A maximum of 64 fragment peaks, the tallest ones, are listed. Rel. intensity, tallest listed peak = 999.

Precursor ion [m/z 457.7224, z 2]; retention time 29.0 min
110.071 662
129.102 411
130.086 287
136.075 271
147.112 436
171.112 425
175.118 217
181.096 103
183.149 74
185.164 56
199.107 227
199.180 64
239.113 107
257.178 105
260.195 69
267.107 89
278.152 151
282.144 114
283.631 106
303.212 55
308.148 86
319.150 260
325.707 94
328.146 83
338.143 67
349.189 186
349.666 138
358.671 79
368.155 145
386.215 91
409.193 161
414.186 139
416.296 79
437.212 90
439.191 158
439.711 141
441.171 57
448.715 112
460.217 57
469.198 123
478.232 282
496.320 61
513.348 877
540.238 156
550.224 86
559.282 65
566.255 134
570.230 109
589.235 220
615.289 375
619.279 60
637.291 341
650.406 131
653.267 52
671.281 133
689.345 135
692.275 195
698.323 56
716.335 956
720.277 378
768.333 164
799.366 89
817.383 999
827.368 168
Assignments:
147.112 → y1 +K
278.152 → y2 +M
349.189 → y3 +A
478.232 → y4 +E
615.289 → y5 +H
308.148 → y5++
716.335 → y6 +T
358.671 → y6++
817.383 → y7 +T
409.193 → y7++
199.107 → b2 +PT
437.212 → b4 +TH
566.255 → b5 +E
283.631 → b5++
637.291 → b6 +A
319.150 → b6++
768.333 → b7 +M
129.102 → y1-H2O
130.086 → y1-NH3
460.217 → y4-H2O
698.323 → y6-H2O
349.666 → y6-H2O++
799.366 → y7-H2O
181.096 → b2-H2O
282.144 → b3-H2O
619.279 → b6-H2O
171.112 → a2
448.715 → prec-H2O++
239.113 → int. TH
267.107 → int. HE
338.143 → int. HEA
368.155 → int. THE
439.191 → int. THEA
110.071 → imm H
Candidate: PTTHEAMK
Reliability: 99%
Molecular formula: C38H63N11O13S
Calculated monoisotopic mass: 913.4328 Da
Explained intensity: 64%
From protein: Lactosylceramide 4-alpha-galactosyltransferase (A4GALT, Q9NPC4)
Organism: Homo sapiens
Measured neutral mass: 913.430 Da
Order not shown by the fragments: none

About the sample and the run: The sample material stems from Homo sapiens. These are HCD spectra.